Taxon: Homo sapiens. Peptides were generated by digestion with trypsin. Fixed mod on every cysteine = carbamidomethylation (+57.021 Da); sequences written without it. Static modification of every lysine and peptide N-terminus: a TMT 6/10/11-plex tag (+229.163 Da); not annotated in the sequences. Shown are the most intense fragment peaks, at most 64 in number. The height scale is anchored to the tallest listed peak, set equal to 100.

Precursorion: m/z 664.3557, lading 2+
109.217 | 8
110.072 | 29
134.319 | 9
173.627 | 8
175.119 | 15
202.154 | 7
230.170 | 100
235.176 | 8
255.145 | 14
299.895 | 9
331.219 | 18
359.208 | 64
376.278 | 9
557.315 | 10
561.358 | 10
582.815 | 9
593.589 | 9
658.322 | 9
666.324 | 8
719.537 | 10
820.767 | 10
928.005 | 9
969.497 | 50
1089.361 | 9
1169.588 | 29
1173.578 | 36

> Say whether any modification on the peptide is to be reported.
Modifications to report: none.

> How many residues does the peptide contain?
Length: 10 residues.

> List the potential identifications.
{"EPTLPSDSPR": "99%"}

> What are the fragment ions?
  230.170 tag ion
  359.208 b1
  969.497 b7
  331.219 a1
  175.119 y1
  255.145 y2-NH3
  557.315 b3
  658.322 y6